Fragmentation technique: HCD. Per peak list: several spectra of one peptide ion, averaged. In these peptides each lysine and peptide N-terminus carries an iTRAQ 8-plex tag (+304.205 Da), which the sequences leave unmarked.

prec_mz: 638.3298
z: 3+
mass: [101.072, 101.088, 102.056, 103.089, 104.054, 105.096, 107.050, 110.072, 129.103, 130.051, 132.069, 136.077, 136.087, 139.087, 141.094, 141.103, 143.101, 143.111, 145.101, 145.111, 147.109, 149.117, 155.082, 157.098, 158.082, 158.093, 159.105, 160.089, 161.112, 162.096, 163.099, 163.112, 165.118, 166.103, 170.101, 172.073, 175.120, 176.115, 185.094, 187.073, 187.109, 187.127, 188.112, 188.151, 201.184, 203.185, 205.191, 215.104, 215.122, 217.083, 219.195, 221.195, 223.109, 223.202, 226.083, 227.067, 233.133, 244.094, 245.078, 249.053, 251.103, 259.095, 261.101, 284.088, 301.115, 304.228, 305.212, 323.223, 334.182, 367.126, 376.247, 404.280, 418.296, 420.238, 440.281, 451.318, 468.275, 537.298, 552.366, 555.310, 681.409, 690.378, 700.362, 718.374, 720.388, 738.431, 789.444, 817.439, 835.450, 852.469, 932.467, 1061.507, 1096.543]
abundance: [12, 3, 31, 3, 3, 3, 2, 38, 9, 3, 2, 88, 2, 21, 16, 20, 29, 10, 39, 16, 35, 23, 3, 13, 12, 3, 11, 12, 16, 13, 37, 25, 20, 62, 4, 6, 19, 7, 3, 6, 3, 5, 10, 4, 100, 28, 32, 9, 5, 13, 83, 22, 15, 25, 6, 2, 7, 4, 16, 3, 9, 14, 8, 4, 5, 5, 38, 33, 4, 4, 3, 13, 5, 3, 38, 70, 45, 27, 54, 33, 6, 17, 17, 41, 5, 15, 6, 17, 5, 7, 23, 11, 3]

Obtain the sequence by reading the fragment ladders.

The precursor ion at m/z 638.3298 carries charge 3+, so its neutral mass is 1911.968 Da.

y series read C-terminus first; origin at water plus a proton (19.018):
y1 451.318: +432.300 = K(+304.21)
y2 552.366: +101.048 = T
y3 681.409: +129.043 = E
y4 738.431: +57.022 = G
y5 852.469: +114.038 = N
y7 1096.543: +244.074 = a gap consistent with D + E, or M(+15.99) + P
Subtract the last y ion from the whole peptide (MH+): 816.43 = a gap that this step does not resolve

b-ion ladder, read starting at the N-terminus, from a single proton (1.007):
b1 468.275: +467.268 = Y with the terminal +304.21
b2 555.310: +87.035 = S
b3 718.374: +163.064 = Y
b4 817.439: +99.065 = V
b5 932.467: +115.028 = D
b6 1061.507: +129.040 = E

The spectrum matches YSYVDENGETK, whose calculated mass is 1911.968 Da.

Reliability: 99%
What each peak is: 136.077 [immonium Y] | 451.318 [y1] | 552.366 [y2] | 468.275 [b1] | 718.374 [b3] | 440.281 [a1] | 305.212 [cleaved tag] | 555.310 [b2] | 102.056 [immonium E] | 537.298 [b2-H2O] | 932.467 [b5] | 700.362 [b3-H2O] | 817.439 [b4] | 690.378 [a3] | 738.431 [y4] | 1061.507 [b6] | 852.469 [y5] | 681.409 [y3] | 789.444 [a4] | 301.115 [int(ENG)] | 835.450 [y5-NH3] | 1096.543 [y7]